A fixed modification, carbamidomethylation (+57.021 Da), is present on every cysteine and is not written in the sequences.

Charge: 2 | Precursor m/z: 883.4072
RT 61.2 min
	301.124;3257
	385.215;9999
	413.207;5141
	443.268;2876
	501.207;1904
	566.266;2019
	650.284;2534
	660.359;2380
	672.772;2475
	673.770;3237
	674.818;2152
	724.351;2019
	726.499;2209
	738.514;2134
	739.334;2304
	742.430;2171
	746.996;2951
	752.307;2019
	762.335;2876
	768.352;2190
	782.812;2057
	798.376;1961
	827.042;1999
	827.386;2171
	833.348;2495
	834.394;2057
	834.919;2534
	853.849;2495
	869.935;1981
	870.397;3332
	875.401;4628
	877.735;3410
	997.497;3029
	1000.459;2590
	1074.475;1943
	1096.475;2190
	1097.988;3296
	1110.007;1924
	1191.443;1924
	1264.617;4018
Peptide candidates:
* NWNSPVASFIMESQR	fairly confident
Formula: C77H116N22O24S; Calculated monoisotopic mass: 1764.8254 Da; Explained intensity: 13%; Backbone bonds with an ion: 4 of 14; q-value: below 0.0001; Neutral mass: 1764.800 Da; Order not fixed by the main ion series: N1-W2, N3-S4, P5-A7, S8-I10, M11-R15
Ions assigned:
	301.124;3257 [b2]
	385.215;9999 [?]
	413.207;5141 [?]
	443.268;2876 [?]
	501.207;1904 [?]
	566.266;2019 [?]
	650.284;2534 [y5]
	660.359;2380 [?]
	672.772;2475 [?]
	673.770;3237 [?]
	674.818;2152 [?]
	724.351;2019 [y13-18^2+]
	726.499;2209 [?]
	738.514;2134 [?]
	739.334;2304 [?]
	742.430;2171 [?]
	746.996;2951 [?]
	752.307;2019 [?]
	762.335;2876 [?]
	768.352;2190 [?]
	782.812;2057 [?]
	798.376;1961 [?]
	827.042;1999 [?]
	827.386;2171 [?]
	833.348;2495 [?]
	834.394;2057 [?]
	834.919;2534 [?]
	853.849;2495 [?]
	869.935;1981 [?]
	870.397;3332 [?]
	875.401;4628 [?]
	877.735;3410 [?]
	997.497;3029 [y8]
	1000.459;2590 [?]
	1074.475;1943 [?]
	1096.475;2190 [?]
	1097.988;3296 [?]
	1110.007;1924 [?]
	1191.443;1924 [?]
	1264.617;4018 [y11]

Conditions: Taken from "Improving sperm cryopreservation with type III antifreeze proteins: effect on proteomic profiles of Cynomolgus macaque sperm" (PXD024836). Recorded for this sample: organism: Macaca fascicularis; material: sperm. Proteins were cut into peptides with trypsin. MS/MS acquired on timsTOF Pro.